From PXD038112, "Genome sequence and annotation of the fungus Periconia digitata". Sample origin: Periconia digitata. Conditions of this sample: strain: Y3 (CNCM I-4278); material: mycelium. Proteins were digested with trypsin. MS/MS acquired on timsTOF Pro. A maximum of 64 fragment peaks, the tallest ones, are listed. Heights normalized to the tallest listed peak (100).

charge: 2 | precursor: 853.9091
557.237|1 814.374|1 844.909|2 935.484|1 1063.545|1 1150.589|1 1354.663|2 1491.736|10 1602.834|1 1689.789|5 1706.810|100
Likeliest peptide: NTHGFSGADLGFVTQR (90%)
Mods: none; Chemical formula: C74H111N23O24; Mass error: -8.0 ppm; Bonds covered: 5 of 15; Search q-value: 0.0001; Source protein: Cell division control protein 48 (PDIGIT_LOCUS14113, A0A9W4XYZ5); Position in protein: 696-711; Residues the ladder does not order: N1-T2, G4-F5, G7-A8, D9-R16
Labelled peaks: 1706.810 = p+ | 1491.736 = y14+ | 844.909 = p-H2O++ | 1354.663 = y13+ | 1063.545 = y10+ | 1150.589 = y11+ | 935.484 = y8+ | 557.237 = b5+